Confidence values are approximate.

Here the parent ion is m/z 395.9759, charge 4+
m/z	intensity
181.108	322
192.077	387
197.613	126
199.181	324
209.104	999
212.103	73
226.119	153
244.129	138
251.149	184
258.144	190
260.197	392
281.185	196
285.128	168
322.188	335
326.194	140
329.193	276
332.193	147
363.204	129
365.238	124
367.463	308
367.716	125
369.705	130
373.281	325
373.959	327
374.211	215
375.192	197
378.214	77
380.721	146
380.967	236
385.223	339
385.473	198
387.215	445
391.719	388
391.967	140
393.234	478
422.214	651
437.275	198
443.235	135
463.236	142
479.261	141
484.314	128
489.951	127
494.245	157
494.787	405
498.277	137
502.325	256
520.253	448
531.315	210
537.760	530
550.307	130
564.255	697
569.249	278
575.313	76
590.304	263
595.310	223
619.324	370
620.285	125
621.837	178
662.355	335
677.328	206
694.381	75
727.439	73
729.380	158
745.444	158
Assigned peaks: 209.104 b2 | 494.787 y8 2+ | 260.197 y2 | 391.719 prec-NH3 4+ | 322.188 b3 | 373.281 y3 | 181.108 a2 | 502.325 y4 | 437.275 y7 2+ | 621.837 y10-NH3 2+ | 745.444 y6 | 391.967 prec-NH3 4+ iso1 | 484.314 y4-H2O | 378.214 y12 4+ | 727.439 y6-H2O
ID: AHLN[Deamidated]RDKDKELLK
How sure: moderate
Competing matches: AHLNRDKDKELLK selected as M+1, very weak
Precursor neutral mass: 1579.874 Da

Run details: Species sampled: Homo sapiens. Recorded for this sample: material: exosomes (extracellular vesicles) from AML blasts; clinical group: acute myeloid leukemia; method: LC-MS/MS, Q Exactive. The protease here was trypsin. The spectra were recorded with HCD fragmentation.